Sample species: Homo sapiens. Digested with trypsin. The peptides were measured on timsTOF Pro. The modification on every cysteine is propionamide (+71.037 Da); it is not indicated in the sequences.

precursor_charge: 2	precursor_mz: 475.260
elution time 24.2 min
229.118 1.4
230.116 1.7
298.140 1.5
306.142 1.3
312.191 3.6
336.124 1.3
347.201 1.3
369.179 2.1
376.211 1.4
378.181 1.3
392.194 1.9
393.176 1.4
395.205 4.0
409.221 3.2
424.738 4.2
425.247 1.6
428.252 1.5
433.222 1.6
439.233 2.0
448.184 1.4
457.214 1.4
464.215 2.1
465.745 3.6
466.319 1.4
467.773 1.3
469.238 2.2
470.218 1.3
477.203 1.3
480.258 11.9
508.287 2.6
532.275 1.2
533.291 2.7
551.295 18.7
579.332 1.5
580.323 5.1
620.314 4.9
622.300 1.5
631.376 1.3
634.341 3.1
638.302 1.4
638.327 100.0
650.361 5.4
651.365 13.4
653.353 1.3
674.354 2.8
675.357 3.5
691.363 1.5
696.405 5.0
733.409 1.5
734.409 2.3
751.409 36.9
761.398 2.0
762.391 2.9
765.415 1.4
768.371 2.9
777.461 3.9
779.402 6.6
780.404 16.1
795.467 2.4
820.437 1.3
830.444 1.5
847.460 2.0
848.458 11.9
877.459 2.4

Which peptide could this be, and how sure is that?
1. TPISAAYAR	99%

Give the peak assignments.
409.22 [y3]; 480.26 [y4]; 551.30 [y5]; 638.33 [y6]; 751.41 [y7]; 376.21 [y7(2+)]; 848.46 [y8]; 424.74 [y8(2+)]; 312.19 [b3]; 392.19 [y3-NH3]; 620.31 [y6-H2O]; 733.41 [y7-H2O]; 830.44 [y8-H2O]; 230.12 [internal SAA]; 393.18 [internal SAAY]

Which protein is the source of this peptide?
Bifunctional purine biosynthesis protein ATIC (ATIC, P31939), residues 297 to 305.